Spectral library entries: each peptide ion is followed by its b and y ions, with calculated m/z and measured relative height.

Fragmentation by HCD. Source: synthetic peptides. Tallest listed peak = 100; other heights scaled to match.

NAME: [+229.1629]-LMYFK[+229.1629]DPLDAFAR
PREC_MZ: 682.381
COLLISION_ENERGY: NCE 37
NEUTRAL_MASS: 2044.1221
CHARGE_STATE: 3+
- 175.12 = 21 "y1"
- 246.16 = 2 "y2"
- 343.25 = 16 "b1"
- 393.22 = 2 "y3"
- 464.26 = 51 "y4"
- 474.29 = 12 "b2"
- 571.35 = 9 "b5++"
- 579.29 = 3 "y5"
- 628.86 = 100 "b6++"
- 631.36 = 2 "y9++"
- 637.36 = 8 "b3"
- 677.39 = 3 "b7++"
- 692.37 = 1 "y6"
- 704.89 = 4 "y10++"
- 733.93 = 4 "b8++"
- 784.43 = 5 "b4"
- 786.42 = 6 "y11++"
- 789.43 = 85 "y7"
- 791.44 = 47 "b9++"
- 826.96 = 15 "b10++"
- 851.94 = 10 "y12++"
- 900.49 = 5 "b11++"
- 904.45 = 4 "y8"
- 936.01 = 6 "b12++"
- 1256.71 = 1 "b6"
//

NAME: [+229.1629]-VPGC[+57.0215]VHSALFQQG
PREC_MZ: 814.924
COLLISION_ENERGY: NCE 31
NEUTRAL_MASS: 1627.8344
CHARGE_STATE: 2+
- 204.10 = 11 "y2"
- 329.24 = 70 "b1"
- 332.16 = 9 "y3"
- 440.24 = 35 "b6++"
- 479.22 = 8 "y4"
- 483.76 = 55 "b7++"
- 519.27 = 100 "b8++"
- 575.82 = 94 "b9++"
- 592.31 = 4 "y5"
- 643.34 = 11 "b4"
- 649.35 = 34 "b10++"
- 713.38 = 42 "b11++"
- 742.41 = 35 "b5"
- 777.41 = 20 "b12++"
- 879.47 = 16 "b6"
- 966.50 = 15 "b7"
- 1037.54 = 15 "b8"
- 1150.62 = 15 "b9"
- 1297.69 = 9 "b10"
- 1300.61 = 13 "y12"
//

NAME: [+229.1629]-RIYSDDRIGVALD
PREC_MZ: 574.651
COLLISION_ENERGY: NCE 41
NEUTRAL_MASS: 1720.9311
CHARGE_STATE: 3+
- 134.04 = 47 "y1"
- 193.64 = 39 "b1++"
- 247.13 = 45 "y2"
- 250.18 = 6 "b2++"
- 318.17 = 2 "y3"
- 331.71 = 8 "b3++"
- 375.23 = 6 "b4++"
- 386.27 = 22 "b1"
- 432.74 = 100 "b5++"
- 490.26 = 88 "b6++"
- 499.36 = 4 "b2"
- 568.31 = 25 "b7++"
- 624.85 = 8 "b8++"
- 653.36 = 63 "b9++"
- 662.42 = 4 "b3"
- 702.89 = 90 "b10++"
- 738.41 = 67 "b11++"
- 743.44 = 24 "y7"
- 794.95 = 4 "b12++"
- 858.47 = 25 "y8"
- 864.48 = 35 "b5"
- 973.49 = 6 "y9"
- 979.50 = 18 "b6"
- 1060.53 = 6 "y10"
- 1223.59 = 4 "y11"
//

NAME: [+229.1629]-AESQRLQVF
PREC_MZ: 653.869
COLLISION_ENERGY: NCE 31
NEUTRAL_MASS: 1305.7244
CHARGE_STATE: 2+
- 166.09 = 21 "y1"
- 265.15 = 17 "y2"
- 301.21 = 28 "b1"
- 393.21 = 10 "y3"
- 401.22 = 52 "b5++"
- 430.25 = 52 "b2"
- 457.77 = 16 "b6++"
- 517.28 = 23 "b3"
- 521.80 = 100 "b7++"
- 571.33 = 96 "b8++"
- 790.46 = 9 "y6"
- 801.44 = 5 "b5"
- 877.49 = 48 "y7"
- 914.53 = 5 "b6"
- 1006.53 = 32 "y8"
- 1042.58 = 9 "b7"
//

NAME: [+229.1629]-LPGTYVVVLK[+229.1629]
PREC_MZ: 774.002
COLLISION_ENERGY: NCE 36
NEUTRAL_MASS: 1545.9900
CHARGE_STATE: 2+
- 343.25 = 100 "b1"
- 376.28 = 30 "y1"
- 440.31 = 2 "b2"
- 489.36 = 30 "y2"
- 497.33 = 3 "b3"
- 588.43 = 28 "y3"
- 598.38 = 5 "b4"
- 602.88 = 6 "y9++"
- 687.50 = 29 "y4"
- 761.44 = 11 "b5"
- 786.57 = 14 "y5"
- 860.51 = 13 "b6"
- 949.63 = 8 "y6"
- 959.58 = 14 "b7"
- 1050.68 = 4 "y7"
- 1058.64 = 10 "b8"
- 1107.70 = 4 "y8"
- 1171.73 = 6 "b9"
- 1204.75 = 80 "y9"
//

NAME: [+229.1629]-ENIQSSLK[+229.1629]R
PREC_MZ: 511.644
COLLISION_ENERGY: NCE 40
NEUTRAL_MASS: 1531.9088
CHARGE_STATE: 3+
- 175.12 = 97 "y1"
- 266.69 = 4 "y2++"
- 323.23 = 4 "y3++"
- 359.21 = 28 "b1"
- 366.75 = 5 "y4++"
- 410.27 = 5 "y5++"
- 473.26 = 100 "b2"
- 530.84 = 10 "y7++"
- 586.34 = 47 "b3"
- 587.86 = 28 "y8++"
- 679.91 = 33 "b8++"
- 714.40 = 20 "b4"
- 732.49 = 3 "y4"
- 801.43 = 11 "b5"
- 819.52 = 12 "y5"
- 888.46 = 15 "b6"
- 947.58 = 10 "y6"
- 1001.55 = 8 "b7"
- 1060.67 = 3 "y7"
//